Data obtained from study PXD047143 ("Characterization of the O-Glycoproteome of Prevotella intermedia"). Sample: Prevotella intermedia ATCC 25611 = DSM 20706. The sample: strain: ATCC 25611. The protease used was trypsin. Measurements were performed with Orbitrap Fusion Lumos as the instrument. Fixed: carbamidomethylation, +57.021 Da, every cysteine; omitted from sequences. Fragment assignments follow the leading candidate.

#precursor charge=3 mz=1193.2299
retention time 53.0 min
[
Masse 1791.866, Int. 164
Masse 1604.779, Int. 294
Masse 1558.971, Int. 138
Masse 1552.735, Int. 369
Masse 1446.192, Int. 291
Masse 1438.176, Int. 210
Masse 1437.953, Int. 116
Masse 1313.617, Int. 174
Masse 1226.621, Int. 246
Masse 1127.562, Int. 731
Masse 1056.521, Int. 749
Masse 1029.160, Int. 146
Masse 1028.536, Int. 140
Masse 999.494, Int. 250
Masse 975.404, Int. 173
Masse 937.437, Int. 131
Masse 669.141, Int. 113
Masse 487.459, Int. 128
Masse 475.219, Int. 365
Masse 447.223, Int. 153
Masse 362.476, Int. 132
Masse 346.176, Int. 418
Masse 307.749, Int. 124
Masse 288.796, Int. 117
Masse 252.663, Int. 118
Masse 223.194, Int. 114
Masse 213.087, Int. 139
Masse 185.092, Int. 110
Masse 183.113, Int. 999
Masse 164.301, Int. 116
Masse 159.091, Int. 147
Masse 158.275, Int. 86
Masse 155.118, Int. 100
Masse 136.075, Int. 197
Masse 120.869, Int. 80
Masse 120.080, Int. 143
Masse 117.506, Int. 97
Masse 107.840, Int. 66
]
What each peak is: 183.113 b2; 1056.521 y9; 1127.562 y10; 346.176 b3; 475.219 b4; 1604.779 y15; 1446.192 y26^2+; 999.494 y8; 1226.621 y11; 136.075 imm(Y); 447.223 a4; 159.091 imm(W); 120.080 imm(F); 213.087 internal PD; 185.092 internal PS; 155.118 a2
Candidate sequences: {"(+26)-VGYEPDPSQQTNGIQFWGSSFVAGPQGELHYR": 0.40}
Precursor neutral mass: 3576.668 Da